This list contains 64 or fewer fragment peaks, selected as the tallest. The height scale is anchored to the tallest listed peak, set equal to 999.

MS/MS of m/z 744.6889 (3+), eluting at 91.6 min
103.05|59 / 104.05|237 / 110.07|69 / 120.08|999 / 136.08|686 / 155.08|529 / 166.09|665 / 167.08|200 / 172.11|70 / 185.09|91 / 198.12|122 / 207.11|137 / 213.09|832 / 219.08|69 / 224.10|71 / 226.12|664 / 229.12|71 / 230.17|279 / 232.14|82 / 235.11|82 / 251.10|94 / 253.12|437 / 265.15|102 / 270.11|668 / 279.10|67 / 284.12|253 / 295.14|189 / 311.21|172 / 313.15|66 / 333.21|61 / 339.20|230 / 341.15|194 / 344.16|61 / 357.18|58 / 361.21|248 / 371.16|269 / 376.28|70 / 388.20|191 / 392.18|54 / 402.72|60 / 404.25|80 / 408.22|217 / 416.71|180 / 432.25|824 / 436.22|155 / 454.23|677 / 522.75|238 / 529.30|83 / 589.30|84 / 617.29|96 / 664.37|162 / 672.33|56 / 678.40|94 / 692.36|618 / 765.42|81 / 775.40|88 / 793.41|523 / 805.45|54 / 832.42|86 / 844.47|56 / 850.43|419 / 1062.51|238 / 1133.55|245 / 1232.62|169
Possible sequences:
1. [TMT6plex]-MAPYTGPDAVPGALDYMSF [99%]
Modified residues: a TMT 6/10/11-plex tag on the N-terminus | Chemical formula: C99[13C]4H151N20[15N]O30S2 | Error: -1.5 ppm | Bonds covered: 11 of 18 | Observed mass: 2231.045 Da | Cleavage: one end was not made by the enzyme | Order not fixed by the main ion series: P7-D8, P11-M17
Annotation: 104.05 is Imm-M; 120.08 is Imm-F; 136.08 is Imm-Y; 155.08 is GP internal; 166.09 is y(1); 185.09 is PD-CO internal; 213.09 is PD internal; 219.08 is MS internal; 226.12 is PGA internal; 229.12 is LD internal; 230.17 is cleaved tag; 235.11 is y(2)-H2O; 251.10 is DY-CO internal; 253.12 is y(2); 270.11 is GPD internal; 279.10 is DY internal; 284.12 is PDA internal; 333.21 is a(1); 339.20 is PGAL internal; 341.15 is GPDA internal; 357.18 is GALD internal; 361.21 is b(1); 371.16 is TGPD internal; 392.18 is LDY internal; 404.25 is a(2); 432.25 is b(2); 454.23 is PGALD internal; 529.30 is b(3); 617.29 is PGALDY internal; 664.37 is a(4); 692.36 is b(4); 765.42 is a(5); 775.40 is b(5)-H2O; 793.41 is b(5); 832.42 is b(6)-H2O; 850.43 is b(6); 1062.51 is b(8); 1133.55 is b(9); 1232.62 is b(10)

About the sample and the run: The sample originates from Oreochromis niloticus niloticus. Experimental condition: fraction: 10. enzyme=trypsin. Instrument: Q Exactive (fragmentation by HCD).